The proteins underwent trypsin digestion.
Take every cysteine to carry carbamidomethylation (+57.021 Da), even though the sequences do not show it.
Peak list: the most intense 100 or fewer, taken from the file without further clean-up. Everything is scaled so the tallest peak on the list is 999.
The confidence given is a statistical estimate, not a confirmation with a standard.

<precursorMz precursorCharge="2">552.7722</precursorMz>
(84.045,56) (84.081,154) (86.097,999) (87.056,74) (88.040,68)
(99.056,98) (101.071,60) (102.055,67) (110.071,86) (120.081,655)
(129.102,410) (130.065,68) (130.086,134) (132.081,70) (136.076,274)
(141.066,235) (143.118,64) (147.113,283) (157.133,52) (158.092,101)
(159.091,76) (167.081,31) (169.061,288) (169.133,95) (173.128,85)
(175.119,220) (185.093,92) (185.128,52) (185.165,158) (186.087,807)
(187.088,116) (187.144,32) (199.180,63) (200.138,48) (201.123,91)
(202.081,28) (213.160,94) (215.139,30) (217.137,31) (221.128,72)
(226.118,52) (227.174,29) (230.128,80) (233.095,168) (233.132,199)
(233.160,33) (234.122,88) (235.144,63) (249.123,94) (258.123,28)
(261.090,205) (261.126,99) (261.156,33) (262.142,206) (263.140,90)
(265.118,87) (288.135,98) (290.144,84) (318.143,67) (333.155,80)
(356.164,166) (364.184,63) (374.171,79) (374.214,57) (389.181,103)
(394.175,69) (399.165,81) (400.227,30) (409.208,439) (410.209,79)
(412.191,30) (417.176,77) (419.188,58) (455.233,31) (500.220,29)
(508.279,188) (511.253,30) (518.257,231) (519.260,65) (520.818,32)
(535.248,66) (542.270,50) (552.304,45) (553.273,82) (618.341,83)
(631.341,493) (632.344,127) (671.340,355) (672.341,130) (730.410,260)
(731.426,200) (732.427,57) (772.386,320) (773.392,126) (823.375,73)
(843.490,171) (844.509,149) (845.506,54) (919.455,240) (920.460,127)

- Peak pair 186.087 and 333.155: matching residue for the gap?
  Peak-to-peak difference 147.068; matches phenylalanine (F), residue mass 147.068.

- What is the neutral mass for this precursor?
  Neutral mass: 1103.530 Da; formula: (m/z − 1.00728) × 2.

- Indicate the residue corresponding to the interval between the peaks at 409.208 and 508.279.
  The distance between the peaks is 99.071, which fits the residue mass of valine (V), 99.068.

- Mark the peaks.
  y1 at 147.113, y2 at 262.142, y3 at 409.208, y4 at 508.279, y5 at 671.340, y6 at 772.386, y7 at 919.455, b2 at 186.087, b3 at 333.155, y1-H2O at 129.102, y1-NH3 at 130.086, b2-NH3 at 169.061, b4-NH3 at 417.176, a2 at 158.092, int. TYV at 364.184, int. YVF at 410.209, int. FTYV at 511.253, immonium K-NH3 at 84.081, immonium N at 87.056, immonium D at 88.040, immonium F at 120.081, immonium Y at 136.076, y5+i at 672.341, y6+i at 773.392, y7+i at 920.460

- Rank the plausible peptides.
  1. ANFTYVFDK, probability 99%

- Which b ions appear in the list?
  b2 and b3.

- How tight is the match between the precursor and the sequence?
  Expected m/z 552.7717; deviation +1.0 ppm.

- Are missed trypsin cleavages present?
  No missed cleavages.